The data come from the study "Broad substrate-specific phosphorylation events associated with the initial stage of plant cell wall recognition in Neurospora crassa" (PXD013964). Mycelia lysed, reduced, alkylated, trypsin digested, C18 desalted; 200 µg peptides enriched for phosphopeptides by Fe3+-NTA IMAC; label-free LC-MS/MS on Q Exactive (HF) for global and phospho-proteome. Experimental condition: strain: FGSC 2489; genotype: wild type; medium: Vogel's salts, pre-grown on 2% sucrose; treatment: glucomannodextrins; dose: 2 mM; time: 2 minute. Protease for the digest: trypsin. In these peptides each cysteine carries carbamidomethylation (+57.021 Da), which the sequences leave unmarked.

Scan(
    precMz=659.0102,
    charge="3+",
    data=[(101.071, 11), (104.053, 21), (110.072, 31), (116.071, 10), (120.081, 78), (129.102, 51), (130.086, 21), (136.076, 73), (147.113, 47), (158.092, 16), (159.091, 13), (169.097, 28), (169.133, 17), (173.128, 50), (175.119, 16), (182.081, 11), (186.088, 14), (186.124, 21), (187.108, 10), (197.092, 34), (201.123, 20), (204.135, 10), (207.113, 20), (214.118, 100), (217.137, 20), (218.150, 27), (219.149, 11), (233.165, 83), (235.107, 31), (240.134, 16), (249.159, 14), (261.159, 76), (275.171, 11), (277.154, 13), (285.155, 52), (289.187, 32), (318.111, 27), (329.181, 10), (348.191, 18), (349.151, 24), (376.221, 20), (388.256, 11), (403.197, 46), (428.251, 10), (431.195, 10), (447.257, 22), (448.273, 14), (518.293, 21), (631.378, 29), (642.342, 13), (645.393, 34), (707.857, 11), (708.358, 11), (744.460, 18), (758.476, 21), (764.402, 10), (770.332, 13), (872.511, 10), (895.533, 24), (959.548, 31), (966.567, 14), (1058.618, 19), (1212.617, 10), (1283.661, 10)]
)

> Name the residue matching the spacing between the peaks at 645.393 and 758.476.
Measured gap 113.083 versus residue mass 113.084: a match to leucine or isoleucine (L/I).

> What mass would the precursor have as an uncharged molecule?
(m/z − 1.00728) × 3 = 1974.009 Da.

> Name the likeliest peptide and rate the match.
VNAYLMADMAHISGLVAAK
Confidence: confident

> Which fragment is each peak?
214.118 is b2, 136.076 is imm Y, 285.155 is b3, 129.102 is y1-H2O, 147.113 is y1, 645.393 is y7, 197.092 is b2-NH3, 289.187 is y3, 235.107 is AY internal, 110.072 is imm H, 218.150 is y2, 318.111 is MAD internal, 895.533 is y9, 349.151 is NAY internal, 104.053 is imm M, 758.476 is y8, 130.086 is y1-NH3, 186.124 is a2, 201.123 is y2-NH3, 207.113 is AY-CO internal, 348.191 is AYL internal, 158.092 is NA-CO internal, 249.159 is YL-CO internal, 186.088 is NA internal, 966.567 is y10, 448.273 is y9^2, 277.154 is YL internal, 642.342 is y13^2, 708.358 is y14^2 13C, 707.857 is y14^2, 388.256 is y4, 764.402 is y15^2, 431.195 is b4-NH3, 1283.661 is y13

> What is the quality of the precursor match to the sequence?
By calculation the m/z is 659.0095, which means an error of +1.1 ppm.

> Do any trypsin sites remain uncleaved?
Zero missed sites.

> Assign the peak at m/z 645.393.
The identity of the m/z 645.393 peak is y7: the last 7 residues (SGLVAAK), charge 1+.